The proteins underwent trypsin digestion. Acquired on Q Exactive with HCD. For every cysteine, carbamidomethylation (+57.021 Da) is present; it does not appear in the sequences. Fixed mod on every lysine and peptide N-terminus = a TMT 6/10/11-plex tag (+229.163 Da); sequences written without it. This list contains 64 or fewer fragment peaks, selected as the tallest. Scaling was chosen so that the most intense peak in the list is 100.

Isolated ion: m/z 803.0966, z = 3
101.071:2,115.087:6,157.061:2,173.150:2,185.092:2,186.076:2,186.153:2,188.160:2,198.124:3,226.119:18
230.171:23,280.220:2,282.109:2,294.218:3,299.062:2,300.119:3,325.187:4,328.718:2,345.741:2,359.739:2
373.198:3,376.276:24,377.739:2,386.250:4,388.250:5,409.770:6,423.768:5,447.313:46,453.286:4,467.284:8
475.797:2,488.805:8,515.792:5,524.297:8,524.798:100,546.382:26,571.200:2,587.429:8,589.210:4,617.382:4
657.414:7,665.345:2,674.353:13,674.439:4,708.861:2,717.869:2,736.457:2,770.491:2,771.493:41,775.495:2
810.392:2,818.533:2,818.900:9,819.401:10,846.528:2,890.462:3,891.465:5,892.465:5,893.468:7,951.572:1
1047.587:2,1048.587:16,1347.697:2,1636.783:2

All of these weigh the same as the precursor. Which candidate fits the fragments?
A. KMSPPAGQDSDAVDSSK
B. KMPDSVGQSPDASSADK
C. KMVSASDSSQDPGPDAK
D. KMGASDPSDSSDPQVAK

Option D.

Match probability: 99%
Assigned peaks: 524.80 is b6++; 447.31 is y2+; 771.49 is y5+; 546.38 is y3+; 376.28 is y1+; 230.17 is tag ion; 226.12 is internal-PQ; 1048.59 is b6+; 674.35 is b9++; 819.40 is b12++ iso1; 818.90 is b12++; 467.28 is b5++; 587.43 is b1+; 657.41 is y4-NH3+; 423.77 is b4++; 515.79 is b6-H2O++; 388.25 is b3++; 674.44 is y4+; 325.19 is internal-PQV; 589.21 is internal-PSDSSD; 386.25 is y5++; 198.12 is internal-PQ-CO; 300.12 is internal-SDP; 294.22 is b1++; 775.50 is b3+; 359.74 is b2++; 377.74 is y5-NH3++; 846.53 is b4+; 1636.78 is b12+; 282.11 is internal-SDP-H2O; 708.86 is b10-H2O++; 1347.70 is b9+; 665.35 is b9-H2O++; 818.53 is a4+; 101.07 is Q immonium; 810.39 is b12-NH3++; 185.09 is internal-PS; 717.87 is b10++